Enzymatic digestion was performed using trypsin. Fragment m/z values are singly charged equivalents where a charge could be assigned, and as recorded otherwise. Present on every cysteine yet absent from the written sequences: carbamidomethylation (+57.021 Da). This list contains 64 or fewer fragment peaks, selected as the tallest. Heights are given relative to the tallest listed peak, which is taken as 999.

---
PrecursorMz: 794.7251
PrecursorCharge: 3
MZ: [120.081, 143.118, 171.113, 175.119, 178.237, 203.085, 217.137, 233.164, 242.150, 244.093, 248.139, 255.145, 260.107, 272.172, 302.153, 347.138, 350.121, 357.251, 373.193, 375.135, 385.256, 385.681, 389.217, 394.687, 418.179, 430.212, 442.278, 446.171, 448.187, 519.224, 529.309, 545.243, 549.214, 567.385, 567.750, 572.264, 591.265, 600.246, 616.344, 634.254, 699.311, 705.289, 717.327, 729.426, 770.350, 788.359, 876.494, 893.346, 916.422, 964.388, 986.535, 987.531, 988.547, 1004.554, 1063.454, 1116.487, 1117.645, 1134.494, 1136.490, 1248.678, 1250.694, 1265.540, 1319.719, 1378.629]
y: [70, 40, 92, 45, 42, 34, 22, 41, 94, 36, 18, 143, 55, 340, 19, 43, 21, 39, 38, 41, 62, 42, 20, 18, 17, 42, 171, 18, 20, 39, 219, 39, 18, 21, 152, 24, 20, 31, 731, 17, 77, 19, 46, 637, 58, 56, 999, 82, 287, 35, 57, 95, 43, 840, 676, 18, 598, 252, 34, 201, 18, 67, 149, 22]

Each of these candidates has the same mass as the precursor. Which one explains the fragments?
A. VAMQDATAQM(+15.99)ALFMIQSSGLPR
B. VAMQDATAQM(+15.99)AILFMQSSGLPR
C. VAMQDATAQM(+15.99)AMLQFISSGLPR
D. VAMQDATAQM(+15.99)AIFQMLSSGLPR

Option C: VAMQDATAQM(+15.99)AMLQFISSGLPR. How many b and y ions match? 17 for A, 17 for B, 23 for C and 18 for D.

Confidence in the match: confident, 99%
Identified fragments:
  120.08 immonium F
  143.12 a2
  171.11 b2
  175.12 y1
  203.09 internal AM
  242.15 internal LQ
  244.09 internal QD
  255.15 y2-NH3
  260.11 internal MQ
  272.17 y2
  302.15 b3
  347.14 internal AQM(+15.99)
  350.12 internal M(+15.99)AM
  373.19 internal MLQ
  375.14 internal MQD
  385.26 y3
  389.22 internal LQF
  418.18 internal AQM(+15.99)A
  430.21 b4
  442.28 y4
  446.17 internal AMQD
  448.19 internal TAQM(+15.99)
  529.31 y5
  545.24 b5
  616.34 y6
  699.31 b7-H2O
  717.33 b7
  729.43 y7
  770.35 b8-H2O
  788.36 b8
  876.49 y8
  916.42 b9
  986.54 y9-H2O
  987.53 y9-NH3
  1004.55 y9
  1063.45 b10
  1116.49 b11-H2O
  1117.65 y10
  1134.49 b11
  1248.68 y11
  1265.54 b12
  1319.72 y12
  1378.63 b13